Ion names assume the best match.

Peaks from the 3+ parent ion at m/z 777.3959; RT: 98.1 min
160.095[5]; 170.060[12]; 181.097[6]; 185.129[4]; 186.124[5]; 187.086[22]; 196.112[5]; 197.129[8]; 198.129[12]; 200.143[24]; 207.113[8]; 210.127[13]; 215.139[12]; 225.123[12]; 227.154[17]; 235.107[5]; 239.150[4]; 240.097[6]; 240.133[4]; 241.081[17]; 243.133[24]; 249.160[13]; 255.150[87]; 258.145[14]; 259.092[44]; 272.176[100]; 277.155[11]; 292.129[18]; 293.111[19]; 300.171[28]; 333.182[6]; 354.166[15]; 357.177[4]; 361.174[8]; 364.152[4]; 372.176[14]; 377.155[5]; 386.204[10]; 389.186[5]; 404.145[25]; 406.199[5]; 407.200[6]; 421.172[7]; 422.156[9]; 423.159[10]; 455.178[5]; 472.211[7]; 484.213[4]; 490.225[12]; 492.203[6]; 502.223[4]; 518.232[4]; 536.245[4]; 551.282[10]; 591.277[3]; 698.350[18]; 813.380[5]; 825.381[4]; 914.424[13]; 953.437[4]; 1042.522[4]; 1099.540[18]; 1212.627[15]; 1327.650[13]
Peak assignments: 551.282 (y4), 698.350 (y5), 813.380 (y6), 914.424 (y7), 1042.522 (y8), 1099.540 (y9), 1212.627 (y10), 1327.650 (y11), 300.171 (b2), 258.145 (y2-NH3), 386.204 (y3-H2O), 272.176 (a2), 357.177 (internal-QEV), 364.152 (internal-TDF), 421.172 (internal-YQE)
Match: WIIAYQEVDLGKTDFFEQK, 99%
Precursor mass error: +1.2 ppm; Matched intensity: 31%; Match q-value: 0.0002; From protein: Ribonucleoside-diphosphate reductase subunit beta (nrdB, A0A0B6AAM6); Location: 313-331; Observed mass: 2329.166 Da; Order not fixed by the main ion series: W1-I2, I3-V8, F16-K19

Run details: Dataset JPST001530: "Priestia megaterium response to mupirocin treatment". Species: Priestia megaterium NBRC 15308 = ATCC 14581. Sample conditions: strain: NBRC 15308 (ATCC 14581). Digestion of the proteins employed trypsin. The mass spectrometer was Q Exactive.